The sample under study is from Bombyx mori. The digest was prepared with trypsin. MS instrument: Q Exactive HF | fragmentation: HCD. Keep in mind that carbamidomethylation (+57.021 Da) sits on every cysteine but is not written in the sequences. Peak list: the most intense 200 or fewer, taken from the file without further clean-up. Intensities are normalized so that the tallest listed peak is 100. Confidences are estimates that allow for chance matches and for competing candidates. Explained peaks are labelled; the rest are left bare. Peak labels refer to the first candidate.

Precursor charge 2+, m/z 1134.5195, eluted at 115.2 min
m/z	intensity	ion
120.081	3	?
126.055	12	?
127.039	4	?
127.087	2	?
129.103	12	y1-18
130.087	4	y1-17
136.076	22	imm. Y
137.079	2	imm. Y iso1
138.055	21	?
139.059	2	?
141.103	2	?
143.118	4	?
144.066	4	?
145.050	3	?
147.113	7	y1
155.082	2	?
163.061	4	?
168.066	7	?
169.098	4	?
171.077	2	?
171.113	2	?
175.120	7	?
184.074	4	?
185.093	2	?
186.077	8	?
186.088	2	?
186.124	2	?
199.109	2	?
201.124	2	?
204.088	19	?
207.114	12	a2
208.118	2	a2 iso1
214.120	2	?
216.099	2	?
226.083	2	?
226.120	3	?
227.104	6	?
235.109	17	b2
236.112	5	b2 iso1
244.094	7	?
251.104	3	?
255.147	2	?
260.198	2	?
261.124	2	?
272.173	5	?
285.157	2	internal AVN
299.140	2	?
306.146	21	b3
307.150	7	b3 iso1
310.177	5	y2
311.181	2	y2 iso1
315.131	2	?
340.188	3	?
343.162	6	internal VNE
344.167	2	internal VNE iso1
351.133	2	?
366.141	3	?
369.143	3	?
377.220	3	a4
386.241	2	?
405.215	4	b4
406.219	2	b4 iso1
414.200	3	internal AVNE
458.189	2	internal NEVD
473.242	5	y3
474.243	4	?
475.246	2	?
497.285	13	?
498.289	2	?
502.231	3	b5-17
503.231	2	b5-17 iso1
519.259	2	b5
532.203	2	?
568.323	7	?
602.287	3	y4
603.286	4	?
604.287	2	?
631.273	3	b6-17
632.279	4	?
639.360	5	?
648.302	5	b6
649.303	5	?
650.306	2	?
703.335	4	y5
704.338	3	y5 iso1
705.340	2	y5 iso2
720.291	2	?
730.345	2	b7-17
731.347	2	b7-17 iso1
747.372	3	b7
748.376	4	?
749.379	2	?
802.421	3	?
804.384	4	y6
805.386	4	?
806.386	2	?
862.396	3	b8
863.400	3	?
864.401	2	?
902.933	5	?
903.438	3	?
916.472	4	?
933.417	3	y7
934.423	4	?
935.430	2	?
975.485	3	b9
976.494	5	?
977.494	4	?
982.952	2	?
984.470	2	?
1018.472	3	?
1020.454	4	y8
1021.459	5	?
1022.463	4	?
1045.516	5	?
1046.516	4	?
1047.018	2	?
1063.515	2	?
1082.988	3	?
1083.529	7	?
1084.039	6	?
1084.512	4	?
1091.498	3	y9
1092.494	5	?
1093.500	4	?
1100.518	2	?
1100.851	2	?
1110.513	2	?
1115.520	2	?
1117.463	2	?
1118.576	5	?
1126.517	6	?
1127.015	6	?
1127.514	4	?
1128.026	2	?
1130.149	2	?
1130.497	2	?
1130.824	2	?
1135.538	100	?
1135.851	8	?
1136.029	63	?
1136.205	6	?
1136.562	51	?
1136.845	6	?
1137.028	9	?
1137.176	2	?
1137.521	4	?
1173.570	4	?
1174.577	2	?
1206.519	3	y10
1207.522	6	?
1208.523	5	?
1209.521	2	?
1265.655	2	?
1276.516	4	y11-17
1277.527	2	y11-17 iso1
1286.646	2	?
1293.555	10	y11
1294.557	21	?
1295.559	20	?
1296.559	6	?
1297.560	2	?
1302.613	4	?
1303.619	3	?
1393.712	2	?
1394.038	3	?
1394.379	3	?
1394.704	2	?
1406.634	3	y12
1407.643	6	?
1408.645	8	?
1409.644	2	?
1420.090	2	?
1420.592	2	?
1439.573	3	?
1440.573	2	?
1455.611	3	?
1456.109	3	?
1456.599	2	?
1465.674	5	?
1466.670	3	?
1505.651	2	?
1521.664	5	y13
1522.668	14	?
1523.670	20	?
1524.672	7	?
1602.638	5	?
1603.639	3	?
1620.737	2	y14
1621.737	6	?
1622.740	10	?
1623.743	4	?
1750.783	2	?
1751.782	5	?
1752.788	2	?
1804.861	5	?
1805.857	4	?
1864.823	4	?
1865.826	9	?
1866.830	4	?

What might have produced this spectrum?
AYAVNEVDISDASETTEYYK
Posterior probability: 0.99

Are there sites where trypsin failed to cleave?
Missed cleavages: none.